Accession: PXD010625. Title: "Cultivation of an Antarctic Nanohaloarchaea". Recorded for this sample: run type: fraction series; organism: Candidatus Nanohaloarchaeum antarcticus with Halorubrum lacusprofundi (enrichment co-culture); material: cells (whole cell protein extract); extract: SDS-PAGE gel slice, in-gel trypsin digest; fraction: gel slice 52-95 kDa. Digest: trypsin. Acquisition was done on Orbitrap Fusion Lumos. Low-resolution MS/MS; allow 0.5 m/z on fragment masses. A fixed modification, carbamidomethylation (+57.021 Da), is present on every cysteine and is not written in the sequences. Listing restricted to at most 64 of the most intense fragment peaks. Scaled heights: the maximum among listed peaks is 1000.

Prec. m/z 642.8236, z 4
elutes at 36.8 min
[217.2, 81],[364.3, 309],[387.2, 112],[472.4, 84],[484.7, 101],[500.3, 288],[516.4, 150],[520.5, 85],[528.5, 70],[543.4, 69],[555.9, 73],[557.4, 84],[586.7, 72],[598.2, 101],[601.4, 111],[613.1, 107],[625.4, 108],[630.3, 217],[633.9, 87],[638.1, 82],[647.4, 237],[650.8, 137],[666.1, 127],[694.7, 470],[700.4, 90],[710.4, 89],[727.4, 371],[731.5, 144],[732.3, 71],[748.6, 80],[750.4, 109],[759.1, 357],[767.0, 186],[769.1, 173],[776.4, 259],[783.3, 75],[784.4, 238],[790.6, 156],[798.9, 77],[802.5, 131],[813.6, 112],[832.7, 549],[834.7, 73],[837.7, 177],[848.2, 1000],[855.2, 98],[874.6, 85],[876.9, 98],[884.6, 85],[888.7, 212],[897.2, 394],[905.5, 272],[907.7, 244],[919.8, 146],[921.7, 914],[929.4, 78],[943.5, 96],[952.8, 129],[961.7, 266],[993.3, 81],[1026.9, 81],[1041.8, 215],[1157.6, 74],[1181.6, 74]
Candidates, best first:
1. RTELFEEFEIRDEFPNEVLR (prob. 99%)
PTMs: none
Chemical formula: C115H174N30O37
Theoretical neutral mass: 2567.2656 Da
Precursor error: -0.1 ppm
Cleavages seen: 12 of 19
Neutral mass: 2567.265 Da
Peak annotations: 364.3: y6^2+, 387.2: b3 or y3, 500.3: b4, 516.4: y4, 630.3: y5, 638.1: y10^2+, 647.4: b5, 694.7: y11^2+, 710.4: y6-17, 727.4: y6, 759.1: y12^2+, 776.4: b6, 783.3: b12^2+, 832.7: y13^2+, 848.2: b13^2+, 874.6: y7, 897.2: y14^2+, 905.5: b7, 921.7: b14^2+, 961.7: y15^2+, 1026.9: b16^2+, 1181.6: b9